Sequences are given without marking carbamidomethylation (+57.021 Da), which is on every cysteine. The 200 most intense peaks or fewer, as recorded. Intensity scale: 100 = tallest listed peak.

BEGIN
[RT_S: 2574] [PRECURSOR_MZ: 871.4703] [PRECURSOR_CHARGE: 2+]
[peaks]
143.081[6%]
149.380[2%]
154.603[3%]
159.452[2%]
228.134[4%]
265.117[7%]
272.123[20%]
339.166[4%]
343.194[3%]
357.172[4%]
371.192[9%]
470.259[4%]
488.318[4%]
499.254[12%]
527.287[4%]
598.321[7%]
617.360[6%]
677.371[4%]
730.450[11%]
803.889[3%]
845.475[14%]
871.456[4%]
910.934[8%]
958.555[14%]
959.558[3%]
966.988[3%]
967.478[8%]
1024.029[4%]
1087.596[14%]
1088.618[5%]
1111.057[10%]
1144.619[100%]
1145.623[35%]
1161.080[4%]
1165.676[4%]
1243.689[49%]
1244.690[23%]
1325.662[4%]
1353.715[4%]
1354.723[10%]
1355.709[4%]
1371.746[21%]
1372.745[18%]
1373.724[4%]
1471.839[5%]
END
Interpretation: AAQ[+0.9840]VQVGELDIESLLR
Chance of being right: 99%
Calculated mass: 1740.9258 Da | Mass error: +0.2 ppm | Intensity explained: 79% | Cleavages seen: 11 of 15 | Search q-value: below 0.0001 | Protein: N5-carboxyaminoimidazole ribonucleotide synthase (purK, A0A0D8FUI0) | Order not fixed by the main ion series: S13-R16
Ions assigned: 1144.62 y(10)+, 1243.69 y(11)+, 1145.62 y(10)+ 13C, 1244.69 y(11)+ 13C, 1371.75 y(12)+, 272.12 b(3)+, 1372.75 y(12)+ 13C, 958.56 y(8)+, 845.48 y(7)+, 1087.60 y(9)+, 499.25 b(5)+, 730.45 y(6)+, 1354.72 y(12)-NH3+, 371.19 b(4)+, 598.32 b(6)+, 143.08 b(2)+, 617.36 y(5)+, 488.32 y(4)+, 228.13 internal VQ, 677.37 y(12)-H2O++, 959.56 y(8)+ 13C, 343.19 a(4)+

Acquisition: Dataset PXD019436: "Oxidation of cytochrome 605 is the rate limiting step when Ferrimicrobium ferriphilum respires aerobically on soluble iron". organism=Ferrimicrobium acidiphilum DSM 19497. Cells lysed in 1% SDS with sonication, reduced with TCEP, alkylated with iodoacetamide, chloroform-methanol precipitated, trypsin digested, SepPak cleaned, basic reverse phase fractionated into 12 fractions; nano C18 LC on Orbitrap Fusion, DDA HCD. Sample conditions: strain: DSM 19497; material: cells. Proteins were cut into peptides with trypsin. MS2 spectra: HCD, acquired on Orbitrap Fusion.